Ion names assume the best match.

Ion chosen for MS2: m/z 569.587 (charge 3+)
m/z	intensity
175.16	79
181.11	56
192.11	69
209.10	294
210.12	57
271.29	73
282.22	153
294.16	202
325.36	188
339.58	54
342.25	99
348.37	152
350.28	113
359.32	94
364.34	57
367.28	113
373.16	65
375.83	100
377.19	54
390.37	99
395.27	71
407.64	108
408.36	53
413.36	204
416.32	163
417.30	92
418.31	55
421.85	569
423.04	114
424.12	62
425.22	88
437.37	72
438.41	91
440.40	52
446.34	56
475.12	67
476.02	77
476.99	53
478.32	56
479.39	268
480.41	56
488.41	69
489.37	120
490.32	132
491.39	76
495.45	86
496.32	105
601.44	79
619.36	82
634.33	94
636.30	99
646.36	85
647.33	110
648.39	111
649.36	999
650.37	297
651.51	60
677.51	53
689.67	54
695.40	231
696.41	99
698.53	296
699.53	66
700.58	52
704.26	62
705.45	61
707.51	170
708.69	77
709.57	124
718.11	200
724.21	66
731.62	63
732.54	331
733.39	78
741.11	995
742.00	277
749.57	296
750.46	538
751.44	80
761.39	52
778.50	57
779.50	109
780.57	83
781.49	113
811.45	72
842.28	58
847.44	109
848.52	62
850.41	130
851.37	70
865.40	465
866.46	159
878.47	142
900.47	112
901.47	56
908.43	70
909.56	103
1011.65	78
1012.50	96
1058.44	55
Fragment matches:
mz,ion
181.11,a2
209.10,b2
294.16,y2
325.36,y5++
348.37,b6++
375.83,y6++
421.85,b7++
479.39,b8++
649.36,y5
650.37,y5 13C
695.40,b6
696.41,b6 13C
707.51,b12++
750.46,y6
751.44,y6 13C
847.44,y7-H2O
848.52,y7-H2O 13C
865.40,y7
866.46,y7 13C
1012.50,y8
1058.44,b9
Peptide candidates:
1. AHPFNQM[Oxidation]DTPEEFK	99%
Modified residues: oxidation on M7 | Formula: C75H107N19O25S | Calculated monoisotopic mass: 1705.7406 Da | Share of listed intensity explained: 38% | Backbone bonds with an ion: 6 of 13 | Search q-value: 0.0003 | Source protein: Maleylacetoacetate isomerase (B9G79_16865, A0A1Z3NCB5) | Taxon: Bdellovibrio bacteriovorus | Stretches of unproven order: A1-H2, P3-Q6, P10-E12, F13-K14

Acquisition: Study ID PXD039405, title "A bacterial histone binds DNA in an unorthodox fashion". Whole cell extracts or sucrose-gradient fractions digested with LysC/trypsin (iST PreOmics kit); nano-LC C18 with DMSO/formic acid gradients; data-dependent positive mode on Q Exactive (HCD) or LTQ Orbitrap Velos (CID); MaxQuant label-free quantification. Experimental condition: organism: Bdellovibrio bacteriovorus; material: cells; extract: sucrose gradient top fraction (soluble cytosolic proteins); method: LTQ Orbitrap Velos, CID, 120 min stepped gradient. Digestion of the proteins employed trypsin. Fragmentation: CID. Expect fragment mass errors of up to 0.5 m/z.